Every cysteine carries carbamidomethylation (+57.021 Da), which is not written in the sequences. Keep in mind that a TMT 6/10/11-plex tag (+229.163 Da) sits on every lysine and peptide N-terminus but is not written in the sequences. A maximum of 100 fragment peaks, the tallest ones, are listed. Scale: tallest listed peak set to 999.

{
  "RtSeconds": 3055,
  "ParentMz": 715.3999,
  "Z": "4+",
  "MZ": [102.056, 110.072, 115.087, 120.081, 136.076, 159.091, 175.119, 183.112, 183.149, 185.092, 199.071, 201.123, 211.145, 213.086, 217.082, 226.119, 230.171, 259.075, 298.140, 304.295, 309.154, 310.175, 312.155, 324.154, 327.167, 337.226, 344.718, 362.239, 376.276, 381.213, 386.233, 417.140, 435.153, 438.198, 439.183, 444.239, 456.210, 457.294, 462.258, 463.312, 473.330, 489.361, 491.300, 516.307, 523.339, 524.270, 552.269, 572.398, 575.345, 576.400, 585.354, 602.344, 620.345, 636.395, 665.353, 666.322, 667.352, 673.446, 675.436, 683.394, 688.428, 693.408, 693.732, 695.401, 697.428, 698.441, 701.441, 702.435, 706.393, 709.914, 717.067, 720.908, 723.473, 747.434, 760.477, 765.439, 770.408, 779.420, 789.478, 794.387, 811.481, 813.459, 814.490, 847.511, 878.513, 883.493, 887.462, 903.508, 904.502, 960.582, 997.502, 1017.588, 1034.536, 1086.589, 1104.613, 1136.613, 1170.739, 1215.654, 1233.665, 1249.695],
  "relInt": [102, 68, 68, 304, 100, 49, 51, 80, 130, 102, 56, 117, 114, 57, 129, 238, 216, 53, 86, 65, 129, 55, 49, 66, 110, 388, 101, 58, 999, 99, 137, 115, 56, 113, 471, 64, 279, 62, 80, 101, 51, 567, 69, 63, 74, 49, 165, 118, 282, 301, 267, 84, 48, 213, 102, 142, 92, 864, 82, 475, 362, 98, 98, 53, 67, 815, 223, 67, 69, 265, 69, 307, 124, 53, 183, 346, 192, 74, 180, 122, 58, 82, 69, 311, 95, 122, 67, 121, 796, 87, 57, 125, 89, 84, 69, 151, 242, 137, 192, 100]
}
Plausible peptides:
1. TMLLTDISEPQTEPLLSSPSLK - very high
Mods: only the fixed ones
Cleavages seen: 16 of 21
Protein: AT hook containing transcription factor 1 (Ahctf1, A0A0G2K160)
Residues: 2149-2170
Annotation: y1 376.276, y2 489.361, y3 576.400, y4 673.446, y4^2 337.226, y5 760.477, y6 847.511, y7 960.582, y9 1170.739, b2 462.258, b3 575.345, b4 688.428, b5 789.478, b6 904.502, b7 1017.588, b8 1104.613, b9 1233.665, b9-18 1215.654, int. PQT-18 309.154, int. PQT 327.167, int. EPQT 456.210, imm E 102.056, intact tag 230.171

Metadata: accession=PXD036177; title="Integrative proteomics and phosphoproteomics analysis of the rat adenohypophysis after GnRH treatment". The sample derives from Rattus norvegicus. Peptides were generated by digestion with trypsin. Instrument = Q Exactive HF; fragmentation = HCD.